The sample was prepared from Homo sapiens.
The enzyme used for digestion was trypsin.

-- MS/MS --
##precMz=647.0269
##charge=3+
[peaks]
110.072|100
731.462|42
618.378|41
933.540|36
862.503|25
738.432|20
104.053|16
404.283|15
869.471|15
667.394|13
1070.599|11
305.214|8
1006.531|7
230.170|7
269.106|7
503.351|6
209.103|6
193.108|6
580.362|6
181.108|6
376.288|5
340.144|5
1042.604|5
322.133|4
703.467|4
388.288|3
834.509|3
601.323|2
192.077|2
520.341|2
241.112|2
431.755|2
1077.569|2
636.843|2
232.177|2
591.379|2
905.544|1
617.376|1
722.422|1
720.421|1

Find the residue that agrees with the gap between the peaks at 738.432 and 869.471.
That is a gap of 131.039, so it matches methionine (M) (residue mass 131.040).

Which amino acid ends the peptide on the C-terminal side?
Glutamate, symbol E.

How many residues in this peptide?
It has 12 residues.

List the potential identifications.
[+304.2071]-VVDLMAHMASK[+304.2071]E
Confidence: 0.99
Close rivals: none in contention

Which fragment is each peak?
imm. H at 110.07, b4 at 731.46, b3 at 618.38, b6 at 933.54, b5 at 862.50, y4 at 738.43, imm. M at 104.05, b1 at 404.28, y5 at 869.47, y3 at 667.39, b7 at 1070.60, whole tag at 305.21, y6 at 1006.53, internal-HM at 269.11, b2 at 503.35, internal-AH at 209.10, y2 at 580.36, internal-AH-CO at 181.11, a1 at 376.29, internal-MAH at 340.14, a7 at 1042.60, a4 at 703.47, a5 at 834.51, b8^2 at 601.32, internal-SK[+304.2071] at 520.34, internal-HM-CO at 241.11, y7 at 1077.57, b9^2 at 636.84, internal-ASK[+304.2071] at 591.38, a6 at 905.54, internal-MASK[+304.2071] at 722.42, y4-H2O at 720.42

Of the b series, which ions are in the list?
b1, b2, b3, b4, b5, b6, b7, b8 and b9.

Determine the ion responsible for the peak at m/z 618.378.
At m/z 618.378 the ion is b3, which denotes the first 3 residues (VVD), charge 1+.

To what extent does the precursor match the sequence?
Error +1.3 ppm vs. calculated m/z 647.0261.